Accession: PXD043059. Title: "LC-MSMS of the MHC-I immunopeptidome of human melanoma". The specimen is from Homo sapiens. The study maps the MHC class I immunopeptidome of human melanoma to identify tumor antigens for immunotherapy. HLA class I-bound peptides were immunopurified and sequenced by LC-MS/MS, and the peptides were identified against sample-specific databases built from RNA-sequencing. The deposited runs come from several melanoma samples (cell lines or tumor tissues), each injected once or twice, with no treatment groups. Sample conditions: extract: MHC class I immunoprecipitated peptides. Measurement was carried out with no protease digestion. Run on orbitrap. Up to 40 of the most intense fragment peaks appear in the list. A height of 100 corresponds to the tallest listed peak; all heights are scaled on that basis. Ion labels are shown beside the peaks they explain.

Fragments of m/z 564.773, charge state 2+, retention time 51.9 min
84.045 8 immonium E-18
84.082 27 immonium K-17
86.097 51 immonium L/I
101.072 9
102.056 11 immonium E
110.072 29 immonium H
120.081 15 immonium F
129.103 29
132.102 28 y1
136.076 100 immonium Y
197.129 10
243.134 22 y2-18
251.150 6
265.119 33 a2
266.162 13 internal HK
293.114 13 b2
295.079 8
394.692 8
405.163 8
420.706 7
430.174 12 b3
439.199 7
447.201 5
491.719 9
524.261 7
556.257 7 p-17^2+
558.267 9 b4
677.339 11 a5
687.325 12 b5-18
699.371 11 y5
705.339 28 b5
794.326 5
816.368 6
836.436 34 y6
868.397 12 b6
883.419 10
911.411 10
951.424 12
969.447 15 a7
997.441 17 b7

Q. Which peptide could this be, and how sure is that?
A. YEHKFYEI
ID confidence: 99%

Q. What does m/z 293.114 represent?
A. m/z 293.114 is identified as b2, representing the first 2 residues (YE), charge 1+.

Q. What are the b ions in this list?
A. b2, b3, b4, b5, b6 and b7.

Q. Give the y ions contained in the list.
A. y1, y5 and y6.

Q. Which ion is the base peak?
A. The identity of the m/z 136.076 peak is immonium Y: the immonium ion of tyrosine.